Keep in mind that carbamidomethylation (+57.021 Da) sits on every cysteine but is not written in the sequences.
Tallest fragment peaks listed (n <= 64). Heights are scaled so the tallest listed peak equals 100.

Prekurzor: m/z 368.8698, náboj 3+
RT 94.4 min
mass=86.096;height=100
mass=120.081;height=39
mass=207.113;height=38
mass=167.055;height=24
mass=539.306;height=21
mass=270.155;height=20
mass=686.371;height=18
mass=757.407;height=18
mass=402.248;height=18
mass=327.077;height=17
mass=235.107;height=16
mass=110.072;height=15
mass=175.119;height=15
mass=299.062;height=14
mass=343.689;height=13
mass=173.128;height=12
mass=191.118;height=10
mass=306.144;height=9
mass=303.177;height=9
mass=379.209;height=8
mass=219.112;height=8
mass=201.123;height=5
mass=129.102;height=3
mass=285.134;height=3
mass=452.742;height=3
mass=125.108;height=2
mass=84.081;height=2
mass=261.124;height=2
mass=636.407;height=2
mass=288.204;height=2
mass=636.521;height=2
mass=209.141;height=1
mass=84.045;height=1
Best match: LSFAFHVQR (0.99)
PTMs: none
Precursor mass error: -0.0 ppm
Bonds covered: 7 of 8
Measured neutral mass: 1103.588 Da
Interpreted peaks:
175.12	y1
303.18	y2
402.25	y3
539.31	y4
270.16	y4(2+)
686.37	y5
343.69	y5(2+)
757.41	y6
379.21	y6(2+)
452.74	y7(2+)
201.12	b2
173.13	a2
191.12	internal FA-CO
207.11	internal SF-CO
219.11	internal FA
235.11	internal SF
285.13	internal FH
306.14	internal SFA
84.05	Q-NH3 immonium
86.10	L/I immonium
110.07	H immonium
120.08	F immonium

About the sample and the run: Sample origin: Caenorhabditis elegans. Sample details: material: whole animals, neuronal proteins labelled by TurboID; genotype: pan-neuronal pkc-1(A160E) gain of function; pan-neuronal TurboID; time: young adult; extract: streptavidin-enriched proteins, total peptides. Protease: trypsin. Which instrument and fragmentation? Q Exactive HF and HCD.